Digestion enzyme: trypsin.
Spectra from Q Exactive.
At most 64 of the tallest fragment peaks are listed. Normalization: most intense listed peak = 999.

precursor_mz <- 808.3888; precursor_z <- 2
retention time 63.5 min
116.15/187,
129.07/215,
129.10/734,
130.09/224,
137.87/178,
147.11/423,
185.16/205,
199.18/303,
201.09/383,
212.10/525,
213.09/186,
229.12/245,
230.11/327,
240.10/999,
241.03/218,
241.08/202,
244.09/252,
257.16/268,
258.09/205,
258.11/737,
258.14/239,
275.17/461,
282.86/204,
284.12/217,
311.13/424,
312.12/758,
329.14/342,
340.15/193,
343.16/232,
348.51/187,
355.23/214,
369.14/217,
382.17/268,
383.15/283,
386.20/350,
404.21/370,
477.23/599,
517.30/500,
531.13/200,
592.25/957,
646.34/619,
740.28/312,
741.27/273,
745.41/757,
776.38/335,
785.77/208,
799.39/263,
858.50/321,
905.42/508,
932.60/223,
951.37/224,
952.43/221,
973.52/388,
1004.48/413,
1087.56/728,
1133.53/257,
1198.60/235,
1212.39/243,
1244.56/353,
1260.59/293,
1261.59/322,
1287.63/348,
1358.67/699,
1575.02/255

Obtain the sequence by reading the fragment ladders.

The precursor ion at m/z 808.3888 carries charge 2+, so its neutral mass is 1614.763 Da.

The y ions, taken from the C-terminus, build up from water plus a proton (19.018):
y1 147.11: +128.09 = K
y2 275.17: +128.06 = Q
y3 404.21: +129.04 = E
y4 517.30: +113.09 = L/I
y5 646.34: +129.04 = E
y6 745.41: +99.07 = V
y7 858.50: +113.09 = L/I
y8 973.52: +115.02 = D
y9 1087.56: +114.04 = N
y11 1287.63: +200.07 = a gap that could be A + E
y12 1358.67: +71.04 = A
Mass difference, last y ion to MH+: 257.10 = a gap that could be A + W, or C(+57.02) + P, or E + Q

From the N-terminus, the b series, with one proton (1.007) as its origin:
b2 258.11: +257.10 = a gap that could be A + W, or C(+57.02) + P, or E + Q
b3 329.14: +71.03 = A

These steps get as far as [257.10 Da]A[200.07 Da]NDLVELEQK, leaving the gaps open. Each L may be isoleucine.

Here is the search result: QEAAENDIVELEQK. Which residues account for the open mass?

257.10: QE, 257.101 by calculation
200.07: AE, 200.080 by calculation
Peptide mass: 1614.774 Da (calculated).

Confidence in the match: very likely, 90%
Fragment annotation: {"129.10": "y1-H2O", "130.09": "y1-NH3", "147.11": "y1", "201.09": "int. EA", "229.12": "int. DI", "230.11": "a2", "240.10": "b2-H2O", "241.08": "b2-NH3", "244.09": "int. EN", "257.16": "y2-H2O", "258.11": "b2", "258.14": "y2-NH3", "275.17": "y2", "311.13": "b3-H2O", "312.12": "b3-NH3", "329.14": "b3", "343.16": "int. NDI", "382.17": "b4-H2O", "383.15": "b4-NH3", "386.20": "y3-H2O", "404.21": "y3", "517.30": "y4", "646.34": "y5", "740.28": "b7-H2O", "741.27": "b7-NH3", "745.41": "y6", "799.39": "parent-H2O++", "858.50": "y7", "952.43": "b9-H2O", "973.52": "y8", "1087.56": "y9", "1198.60": "y10-H2O", "1287.63": "y11", "1358.67": "y12"}